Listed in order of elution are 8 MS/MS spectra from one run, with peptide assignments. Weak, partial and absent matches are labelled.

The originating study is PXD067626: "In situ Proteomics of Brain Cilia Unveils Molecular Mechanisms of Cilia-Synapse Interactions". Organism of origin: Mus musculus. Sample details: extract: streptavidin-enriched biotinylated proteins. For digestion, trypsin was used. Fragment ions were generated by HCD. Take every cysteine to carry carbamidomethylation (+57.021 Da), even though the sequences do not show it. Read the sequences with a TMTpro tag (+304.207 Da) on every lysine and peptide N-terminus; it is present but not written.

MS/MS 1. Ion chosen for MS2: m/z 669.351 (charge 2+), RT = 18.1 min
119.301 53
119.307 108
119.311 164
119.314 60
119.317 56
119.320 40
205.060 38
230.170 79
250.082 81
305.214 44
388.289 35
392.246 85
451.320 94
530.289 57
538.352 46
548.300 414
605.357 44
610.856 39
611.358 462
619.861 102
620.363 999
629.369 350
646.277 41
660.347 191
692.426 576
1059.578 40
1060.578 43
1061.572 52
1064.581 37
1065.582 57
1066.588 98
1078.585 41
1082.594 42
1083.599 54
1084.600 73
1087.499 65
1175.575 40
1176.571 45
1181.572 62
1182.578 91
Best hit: SSS[+79.9663]PGSK (0.75) or SS[+79.9663]SPGSK (0.20)
The doubt is over which residue is modified.
Annotation (first sequence):
305.214,intact tag
392.246,b1
451.320,y1
538.352,y2
548.300,b3-H3PO4
620.363,precursor-H3PO4(2+)
646.277,b3
660.347,precursor-H2O(2+)
692.426,y4

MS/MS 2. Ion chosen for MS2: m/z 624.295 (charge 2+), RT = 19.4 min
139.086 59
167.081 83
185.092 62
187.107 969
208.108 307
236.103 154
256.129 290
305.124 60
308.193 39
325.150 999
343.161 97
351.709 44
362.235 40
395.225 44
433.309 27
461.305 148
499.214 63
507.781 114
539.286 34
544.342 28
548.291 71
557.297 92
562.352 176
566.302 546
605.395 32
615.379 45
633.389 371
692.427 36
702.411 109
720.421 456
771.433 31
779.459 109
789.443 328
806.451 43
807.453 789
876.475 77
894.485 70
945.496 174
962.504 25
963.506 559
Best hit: GVTASSSS[+79.9663]PA (0.99)
Stretches of unproven order: P9-A10
Annotation:
187.107,y2
256.129,y3-H3PO4
343.161,y4-H3PO4
362.235,b1
433.309,a2
461.305,b2
544.342,b3-H2O
562.352,b3
605.395,a4
615.379,b4-H2O
633.389,b4
692.427,a5
702.411,b5-H2O
720.421,b5
779.459,a6
789.443,b6-H2O
807.453,b6
876.475,b7-H2O
894.485,b7
963.506,b8-H3PO4

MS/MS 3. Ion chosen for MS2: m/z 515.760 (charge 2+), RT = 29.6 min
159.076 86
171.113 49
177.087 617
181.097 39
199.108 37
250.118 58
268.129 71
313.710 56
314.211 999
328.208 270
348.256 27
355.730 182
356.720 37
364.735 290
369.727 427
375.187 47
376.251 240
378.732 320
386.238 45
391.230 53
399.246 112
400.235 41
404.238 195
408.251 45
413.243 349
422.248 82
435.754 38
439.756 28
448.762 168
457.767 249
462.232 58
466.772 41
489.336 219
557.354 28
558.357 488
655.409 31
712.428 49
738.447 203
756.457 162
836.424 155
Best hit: AIS[+79.9663]PTSA (0.99)
Stretches of unproven order: P4-T5, S6-A7
Annotation:
159.076,y2-H2O
177.087,y2
348.256,a1
375.187,y4
376.251,b1
466.772,precursor-H3PO4(2+)
489.336,b2
558.357,b3-H3PO4
655.409,b4-H3PO4
756.457,b5-H3PO4
836.424,b5-H2O

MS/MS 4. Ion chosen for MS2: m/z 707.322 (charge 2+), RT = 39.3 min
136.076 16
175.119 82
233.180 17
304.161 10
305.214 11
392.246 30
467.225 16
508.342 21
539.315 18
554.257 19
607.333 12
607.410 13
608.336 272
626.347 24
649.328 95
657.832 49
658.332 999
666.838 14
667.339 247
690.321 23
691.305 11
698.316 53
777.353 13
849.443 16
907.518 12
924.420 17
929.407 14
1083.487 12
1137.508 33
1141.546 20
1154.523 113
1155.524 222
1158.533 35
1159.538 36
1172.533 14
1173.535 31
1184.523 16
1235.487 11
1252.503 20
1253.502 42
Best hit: SFS[+79.9663]PGSYER (0.95)
Stretches of unproven order: S3-G5
Annotation:
136.076,immonium Y
175.119,y1
304.161,y2
305.214,intact tag
392.246,b1
467.225,y3
539.315,b2
554.257,y4
608.336,b3-H3PO4
658.332,precursor-H3PO4(2+)
690.321,y6-H2O
691.305,y6-NH3
698.316,precursor-H2O(2+)
777.353,y7-H3PO4
849.443,b6-H3PO4
924.420,y8-H3PO4
929.407,b6-H2O
1141.546,b8-H3PO4

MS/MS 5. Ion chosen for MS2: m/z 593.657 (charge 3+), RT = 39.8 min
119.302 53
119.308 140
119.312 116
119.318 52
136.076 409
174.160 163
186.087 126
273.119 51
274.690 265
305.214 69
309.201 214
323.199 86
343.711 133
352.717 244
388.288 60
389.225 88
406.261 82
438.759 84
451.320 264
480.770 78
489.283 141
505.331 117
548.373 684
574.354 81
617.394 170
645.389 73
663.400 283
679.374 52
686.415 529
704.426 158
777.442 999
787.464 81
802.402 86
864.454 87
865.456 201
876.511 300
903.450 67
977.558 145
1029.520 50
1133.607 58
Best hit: SLSANVTSS[+79.9663]PK (0.99)
Stretches of unproven order: S1-L2, S3-A4, S8-S9
Annotation:
186.087,internal AN
273.119,internal SAN
274.690,y2(2+)
305.214,intact tag
309.201,y3-H3PO4(2+)
352.717,y4-H3PO4(2+)
451.320,y1
505.331,b2
548.373,y2
574.354,b3-H2O
617.394,y3-H3PO4
645.389,b4-H2O
663.400,b4
704.426,y4-H3PO4
777.442,b5
802.402,y4
876.511,b6
903.450,y5
977.558,b7
1133.607,b9-H3PO4

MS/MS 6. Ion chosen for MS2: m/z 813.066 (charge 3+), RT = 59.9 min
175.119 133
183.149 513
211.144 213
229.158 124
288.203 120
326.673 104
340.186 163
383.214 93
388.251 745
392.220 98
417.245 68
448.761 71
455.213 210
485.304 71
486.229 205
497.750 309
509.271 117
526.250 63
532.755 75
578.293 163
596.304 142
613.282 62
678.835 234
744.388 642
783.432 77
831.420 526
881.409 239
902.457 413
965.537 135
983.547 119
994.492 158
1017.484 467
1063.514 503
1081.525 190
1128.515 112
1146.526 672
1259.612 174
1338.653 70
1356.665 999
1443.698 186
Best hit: T[+79.9663]PPSNLSPIEDASPTEELR (0.99)
Stretches of unproven order: P2-N5, P14-E16
Annotation:
175.119,y1
183.149,internal PI-CO
211.144,internal PI
288.203,y2
340.186,internal PIE
417.245,y3
455.213,internal PIED
485.304,b2-H3PO4
486.229,b1
509.271,internal PPSNL
526.250,internal PIEDA
596.304,internal PPSNLS
613.282,internal PIEDAS
678.835,y12(2+)
744.388,y6
783.432,b5-H3PO4
831.420,y7
881.409,b5
902.457,y8
983.547,b7-H3PO4
994.492,b6
1017.484,y9
1063.514,b7-H2O
1081.525,b7
1128.515,y10-H2O
1146.526,y10
1259.612,y11
1338.653,y12-H2O
1356.665,y12
1443.698,y13

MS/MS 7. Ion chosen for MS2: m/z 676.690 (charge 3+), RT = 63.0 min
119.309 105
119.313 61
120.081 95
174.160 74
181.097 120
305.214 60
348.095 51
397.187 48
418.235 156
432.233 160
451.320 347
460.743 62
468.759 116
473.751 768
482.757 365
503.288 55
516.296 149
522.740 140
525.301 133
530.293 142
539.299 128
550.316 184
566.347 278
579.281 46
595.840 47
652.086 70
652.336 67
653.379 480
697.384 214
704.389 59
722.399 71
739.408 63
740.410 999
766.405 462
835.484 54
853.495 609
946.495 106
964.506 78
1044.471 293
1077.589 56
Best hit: SSAFS[+79.9663]PTILSSDK (0.99)
Stretches of unproven order: S1-A3, S5-I8
Annotation:
120.081,immonium F
305.214,intact tag
451.320,y1
550.316,b3
566.347,y2
653.379,y3
697.384,b4
722.399,y4-H2O
740.410,y4
766.405,b5-H3PO4
835.484,y5-H2O
853.495,y5
964.506,b7-H3PO4
1044.471,b7-H2O
1077.589,b8-H3PO4

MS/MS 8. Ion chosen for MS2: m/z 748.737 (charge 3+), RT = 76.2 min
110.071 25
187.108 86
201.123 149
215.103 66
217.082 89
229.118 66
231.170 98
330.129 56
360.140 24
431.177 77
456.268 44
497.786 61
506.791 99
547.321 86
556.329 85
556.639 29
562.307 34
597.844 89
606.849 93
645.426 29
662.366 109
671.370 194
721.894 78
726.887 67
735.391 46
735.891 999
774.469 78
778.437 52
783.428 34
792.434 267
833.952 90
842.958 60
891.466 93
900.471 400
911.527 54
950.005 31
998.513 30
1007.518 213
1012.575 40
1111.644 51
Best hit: LQVEHTVTEEITDVDLV (0.99)
Stretches of unproven order: L1-V3, L16-V17
Annotation:
110.071,immonium H
187.108,internal DV-CO
201.123,internal TV
215.103,internal DV
217.082,internal TD
229.118,internal VE
231.170,y2
330.129,internal DVD
360.140,internal TEE
431.177,internal TDVD
456.268,b5(2+)
497.786,b6-H2O(2+)
506.791,b6(2+)
547.321,b7-H2O(2+)
556.329,b7(2+)
597.844,b8-H2O(2+)
606.849,b8(2+)
645.426,b3
662.366,b9-H2O(2+)
671.370,b9(2+)
726.887,b10-H2O(2+)
735.891,b10(2+)
774.469,b4
783.428,b11-H2O(2+)
792.434,b11(2+)
833.952,b12-H2O(2+)
842.958,b12(2+)
891.466,b13-H2O(2+)
900.471,b13(2+)
911.527,b5
950.005,b14(2+)
998.513,b15-H2O(2+)
1007.518,b15(2+)
1012.575,b6
1111.644,b7